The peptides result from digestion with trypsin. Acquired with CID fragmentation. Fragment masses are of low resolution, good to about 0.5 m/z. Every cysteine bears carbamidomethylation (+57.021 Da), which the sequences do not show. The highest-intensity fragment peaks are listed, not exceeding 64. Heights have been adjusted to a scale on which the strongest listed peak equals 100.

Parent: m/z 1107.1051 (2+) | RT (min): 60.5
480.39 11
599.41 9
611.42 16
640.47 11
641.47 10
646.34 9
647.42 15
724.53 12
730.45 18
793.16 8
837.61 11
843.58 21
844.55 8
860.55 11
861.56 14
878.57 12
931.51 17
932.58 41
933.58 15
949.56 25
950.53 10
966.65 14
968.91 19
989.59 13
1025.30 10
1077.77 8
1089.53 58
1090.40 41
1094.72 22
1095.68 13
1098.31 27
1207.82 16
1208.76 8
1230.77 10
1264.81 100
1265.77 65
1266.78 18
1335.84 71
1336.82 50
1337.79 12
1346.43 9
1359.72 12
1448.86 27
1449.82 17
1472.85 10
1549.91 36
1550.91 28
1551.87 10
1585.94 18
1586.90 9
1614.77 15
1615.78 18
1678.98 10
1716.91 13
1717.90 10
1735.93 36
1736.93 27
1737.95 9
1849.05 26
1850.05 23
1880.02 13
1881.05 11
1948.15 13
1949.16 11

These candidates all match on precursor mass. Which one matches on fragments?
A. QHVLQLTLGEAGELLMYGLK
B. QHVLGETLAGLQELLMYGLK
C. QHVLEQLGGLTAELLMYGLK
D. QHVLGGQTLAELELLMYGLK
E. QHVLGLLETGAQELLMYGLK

B

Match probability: 99%
Marked peaks:
y4 480.39
y5 611.42
b6-H2O 646.34
b6-NH3 647.42
y6 724.53
y7 837.61
b8-H2O 860.55
b8-NH3 861.56
b8 878.57
b9-H2O 931.51
b9-NH3 932.58
b9-NH3 isotope 933.58
b9 949.56
b9 isotope 950.53
y8 966.65
b10-NH3 989.59
y9 1094.72
y9 isotope 1095.68
p-H2O^2 1098.31
y10 1207.82
y10 isotope 1208.76
b12-NH3 1230.77
y11 1264.81
y11 isotope 1265.77
y12 1335.84
y12 isotope 1336.82
b13-NH3 1359.72
y13 1448.86
y13 isotope 1449.82
b14-NH3 1472.85
y14 1549.91
y14 isotope 1550.91
b15-NH3 1585.94
b15-NH3 isotope 1586.90
y15 1678.98
b16-NH3 1716.91
b16-NH3 isotope 1717.90
y16 1735.93
y16 isotope 1736.93
y17 1849.05
y17 isotope 1850.05
b17-NH3 1880.02
b17-NH3 isotope 1881.05
y18 1948.15
y18 isotope 1949.16